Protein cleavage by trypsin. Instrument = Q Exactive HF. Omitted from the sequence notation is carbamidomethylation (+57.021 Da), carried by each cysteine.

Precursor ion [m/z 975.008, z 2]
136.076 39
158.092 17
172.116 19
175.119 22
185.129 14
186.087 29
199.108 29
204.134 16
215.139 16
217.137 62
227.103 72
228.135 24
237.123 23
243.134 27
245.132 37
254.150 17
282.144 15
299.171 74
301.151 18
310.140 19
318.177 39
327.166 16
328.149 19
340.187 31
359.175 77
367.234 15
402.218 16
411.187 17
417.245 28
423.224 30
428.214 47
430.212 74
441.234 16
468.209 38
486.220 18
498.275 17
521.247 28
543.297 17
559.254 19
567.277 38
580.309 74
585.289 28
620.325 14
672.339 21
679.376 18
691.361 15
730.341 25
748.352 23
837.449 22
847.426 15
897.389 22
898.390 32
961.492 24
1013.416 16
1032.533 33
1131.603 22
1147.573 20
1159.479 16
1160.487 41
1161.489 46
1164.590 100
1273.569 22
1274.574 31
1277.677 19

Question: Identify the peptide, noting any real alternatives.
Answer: MINALEIPTEGTVYVNGK
ID confidence: almost certain
Other candidates: nothing close

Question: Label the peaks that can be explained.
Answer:
mz,ion
1164.59,y11
359.18,b3
430.21,b4
580.31,y5
299.17,int INA
217.14,a2
428.21,int NALE
318.18,y3
136.08,Imm-Y
245.13,b2
340.19,int EIP
417.25,y4
585.29,int PTEGTV
837.45,y8
672.34,b6
1147.57,y11-NH3
1277.68,y12
328.15,int PTE
310.14,int PTE-H2O
486.22,int PTEGT
679.38,y6
301.15,y3-NH3
543.30,b5
204.13,y2
402.22,a4
441.23,int EIPT
Another precursor seems to contribute: TYPEITLVAGNVATAEATK (2+, m/z 975.01): y6 620.33, y7 691.36, y10 961.49, y11 1032.53, y12 1131.60